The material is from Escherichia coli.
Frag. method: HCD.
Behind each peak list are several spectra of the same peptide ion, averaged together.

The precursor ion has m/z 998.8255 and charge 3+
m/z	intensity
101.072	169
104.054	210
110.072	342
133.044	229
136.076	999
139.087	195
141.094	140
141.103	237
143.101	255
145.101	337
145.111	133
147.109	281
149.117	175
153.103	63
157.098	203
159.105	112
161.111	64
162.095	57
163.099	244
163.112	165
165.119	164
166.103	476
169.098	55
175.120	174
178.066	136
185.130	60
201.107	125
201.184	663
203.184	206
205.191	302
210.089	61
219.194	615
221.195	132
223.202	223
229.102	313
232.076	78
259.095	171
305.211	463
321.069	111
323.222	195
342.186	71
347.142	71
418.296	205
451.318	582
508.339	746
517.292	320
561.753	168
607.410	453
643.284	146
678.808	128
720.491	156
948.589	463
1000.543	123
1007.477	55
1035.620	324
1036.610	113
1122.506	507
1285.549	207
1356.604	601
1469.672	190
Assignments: y1 451.318, y2 508.339, y3 607.410, y4 720.491, y6 948.589, y7 1035.620, b2 517.292, b6 1007.477, b7 1122.506, b8 1285.549, b9 1356.604, b10 1469.672, internal PMI 342.186, internal C(cam)VS 347.142, imm M 104.054, imm C(cam) 133.044, imm Y 136.076, whole tag 305.211, y7 isotope 1036.610
Peptide call: (itraq8)-PDFNNDDYAIAC(cam)C(cam)VSPMIVGK(itraq8) - confident
Mods: an iTRAQ 8-plex tag on the N-terminus, carbamidomethylation on C12, carbamidomethylation on C13 and an iTRAQ 8-plex tag on K21
Share of listed intensity explained: 45%
Bonds covered: 12 of 20
Protein: Formate acetyltransferase 1 (pflB, P09373)
Protein positions: 408-428
Stretches of unproven order: P1-D2, F3-D6, A11-V14, P16-M17